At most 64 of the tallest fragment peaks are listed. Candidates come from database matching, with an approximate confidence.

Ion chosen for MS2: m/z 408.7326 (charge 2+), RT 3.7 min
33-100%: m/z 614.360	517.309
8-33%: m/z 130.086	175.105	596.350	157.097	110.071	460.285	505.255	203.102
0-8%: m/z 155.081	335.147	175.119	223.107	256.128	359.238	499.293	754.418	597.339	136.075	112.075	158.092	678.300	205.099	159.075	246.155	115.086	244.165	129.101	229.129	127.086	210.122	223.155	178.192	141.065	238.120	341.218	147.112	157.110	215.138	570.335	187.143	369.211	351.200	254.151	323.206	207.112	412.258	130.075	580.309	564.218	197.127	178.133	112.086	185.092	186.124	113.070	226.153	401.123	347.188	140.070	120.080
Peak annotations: {"175.119": "y1+", "246.155": "y2+", "359.238": "y3+", "460.285": "y4+", "517.309": "y5+", "614.360": "y6+", "203.102": "b2+", "157.110": "y1-H2O+", "158.092": "y1-NH3+", "229.129": "y2-NH3+", "499.293": "y5-H2O+", "596.350": "y6-H2O+", "597.339": "y6-NH3+", "185.092": "b2-H2O+", "175.105": "a2+", "127.086": "int PG-CO", "141.065": "int GT-H2O", "155.081": "int PG", "159.075": "int GT", "187.143": "int TL-CO", "197.127": "int TL-H2O", "215.138": "int TL", "238.120": "int TPG-H2O", "256.128": "int TPG", "369.211": "int PGTL", "112.086": "Imm-R-NH3"}
Possible identities:
1. TTPGTLAR	confident, 99%
Chemical formula: C34H61N11O12
Monoisotopic mass: 815.4501 Da
Matched intensity: 67%
Backbone bonds with an ion: 6 of 7
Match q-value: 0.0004

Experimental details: Protease: trypsin. Spectra from Orbitrap Fusion Lumos.